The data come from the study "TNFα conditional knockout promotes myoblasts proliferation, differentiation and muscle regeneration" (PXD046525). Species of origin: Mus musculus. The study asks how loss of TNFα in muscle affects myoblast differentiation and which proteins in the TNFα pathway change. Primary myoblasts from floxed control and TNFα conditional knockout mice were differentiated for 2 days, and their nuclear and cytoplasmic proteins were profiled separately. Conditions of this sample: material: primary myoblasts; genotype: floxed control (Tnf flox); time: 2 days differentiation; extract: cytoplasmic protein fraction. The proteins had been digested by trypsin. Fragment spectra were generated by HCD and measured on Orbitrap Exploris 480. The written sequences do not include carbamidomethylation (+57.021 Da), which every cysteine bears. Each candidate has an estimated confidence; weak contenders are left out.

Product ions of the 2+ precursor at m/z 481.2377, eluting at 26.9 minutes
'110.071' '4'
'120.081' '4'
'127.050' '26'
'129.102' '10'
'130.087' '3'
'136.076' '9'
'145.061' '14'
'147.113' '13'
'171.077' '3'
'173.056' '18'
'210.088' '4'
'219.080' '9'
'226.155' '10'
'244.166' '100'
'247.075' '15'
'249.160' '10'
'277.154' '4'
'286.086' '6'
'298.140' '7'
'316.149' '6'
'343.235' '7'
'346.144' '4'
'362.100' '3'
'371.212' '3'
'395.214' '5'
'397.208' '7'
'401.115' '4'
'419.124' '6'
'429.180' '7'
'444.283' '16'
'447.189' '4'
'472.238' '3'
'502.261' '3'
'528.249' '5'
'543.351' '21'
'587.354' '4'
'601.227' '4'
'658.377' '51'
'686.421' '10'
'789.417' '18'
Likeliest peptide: GDMDVTVPK, confident, 99%
Theoretical neutral mass: 960.4586 Da | Precursor mass error: +2.3 ppm | Cleavages seen: 7 of 8 | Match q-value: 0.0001 | Taxon: Mus musculus
Fragment ions:
y1-H2O+: 129.102
y1-NH3+: 130.087
a2+: 145.061
y1+: 147.113
b2+: 173.056
internal DM-CO: 219.080
y2-H2O+: 226.155
y2+: 244.166
internal DM: 247.075
b3-H2O+: 286.086
internal DVT-H2O: 298.140
internal DVT: 316.149
y3+: 343.235
internal MDV: 346.144
internal DMD: 362.100
y7++: 395.214
b4-H2O+: 401.115
b4+: 419.124
y4+: 444.283
internal MDVT: 447.189
y5+: 543.351
b6-H2O+: 601.227
y6+: 658.377
y7+: 789.417